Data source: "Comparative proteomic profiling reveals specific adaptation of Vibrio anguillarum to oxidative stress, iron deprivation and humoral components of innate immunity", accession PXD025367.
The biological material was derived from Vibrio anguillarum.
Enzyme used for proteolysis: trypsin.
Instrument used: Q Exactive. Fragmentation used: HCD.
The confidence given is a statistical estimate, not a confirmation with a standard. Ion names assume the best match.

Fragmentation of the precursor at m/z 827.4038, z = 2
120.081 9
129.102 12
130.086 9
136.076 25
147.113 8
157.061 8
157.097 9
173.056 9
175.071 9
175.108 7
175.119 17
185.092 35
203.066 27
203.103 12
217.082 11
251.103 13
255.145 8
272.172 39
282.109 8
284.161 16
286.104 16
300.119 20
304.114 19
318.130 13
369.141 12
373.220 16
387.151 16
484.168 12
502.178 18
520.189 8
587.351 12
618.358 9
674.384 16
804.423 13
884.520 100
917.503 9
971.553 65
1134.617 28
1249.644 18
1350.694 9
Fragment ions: 175.119 y1, 272.172 y2, 373.220 y3, 587.351 y5, 674.384 y6, 884.520 y8, 971.553 y9, 1134.617 y10, 1249.644 y11, 1350.694 y12, 203.066 b2, 304.114 b3, 520.189 b5, 255.145 y2-NH3, 286.104 b3-H2O, 387.151 b4-H2O, 502.178 b5-H2O, 175.071 a2, 157.097 int. SP-CO, 175.108 int. TT-CO, 185.092 int. SP, 203.103 int. TT, 217.082 int. DT, 251.103 int. YS, 300.119 int. DTT-H2O, 318.130 int. DTT, 136.076 Imm-Y
First choice: SDTTDYSPLSTLTPR
Match probability: 99%
PTMs: none
Molecular formula: C70H112N18O28
Calculated mass: 1652.7893 Da
Error: +2.2 ppm
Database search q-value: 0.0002
Observed mass: 1652.793 Da